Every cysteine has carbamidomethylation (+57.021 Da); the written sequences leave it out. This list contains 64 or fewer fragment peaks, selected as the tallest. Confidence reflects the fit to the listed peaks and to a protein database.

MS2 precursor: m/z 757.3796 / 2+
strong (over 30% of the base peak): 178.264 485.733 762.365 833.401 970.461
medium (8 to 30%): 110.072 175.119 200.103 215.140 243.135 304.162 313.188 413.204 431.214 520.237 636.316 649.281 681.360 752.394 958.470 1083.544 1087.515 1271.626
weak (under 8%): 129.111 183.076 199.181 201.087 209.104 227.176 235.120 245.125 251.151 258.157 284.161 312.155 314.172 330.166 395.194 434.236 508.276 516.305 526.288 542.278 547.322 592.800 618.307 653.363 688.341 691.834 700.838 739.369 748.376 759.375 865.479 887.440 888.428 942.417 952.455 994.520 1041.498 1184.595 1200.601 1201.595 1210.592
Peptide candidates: {"LESTIHAIESEER": "99%"}
Modifications: none
Formula: C63H104N18O25
Calculated monoisotopic mass: 1512.7420 Da
Precursor error: +1.7 ppm
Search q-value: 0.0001
Species: Rhizobium etli
Neutral mass: 1512.745 Da
Ions assigned: 970.461 [y8] | 833.401 [y7] | 485.733 [y8^2+] | 762.365 [y6] | 636.316 [y11^2+] | 413.204 [b4-H2O] | 243.135 [b2] | 649.281 [y5] | 175.119 [y1] | 1271.626 [y11] | 1083.544 [y9] | 752.394 [b7] | 304.162 [y2] | 215.140 [a2] | 110.072 [imm H] | 520.237 [y4] | 681.360 [b6] | 431.214 [b4] | 748.376 [precursor-H2O^2+] | 653.363 [a6] | 1184.595 [y10] | 691.834 [y12-H2O^2+] | 542.278 [y9^2+] | 865.479 [b8] | 526.288 [b5-H2O] | 314.172 [int AIE] | 700.838 [y12^2+] | 592.800 [y10^2+] | 209.104 [int HA] | 1210.592 [b11] | 994.520 [b9] | 330.166 [b3] | 312.155 [b3-H2O] | 952.455 [y8-H2O] | 251.151 [int IH]

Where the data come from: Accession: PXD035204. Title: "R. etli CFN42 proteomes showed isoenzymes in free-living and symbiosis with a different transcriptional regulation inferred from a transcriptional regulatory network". The sample was taken from Rhizobium etli CFN 42. Proteolysis: trypsin. The spectra come from LTQ, and fragmentation was by HCD.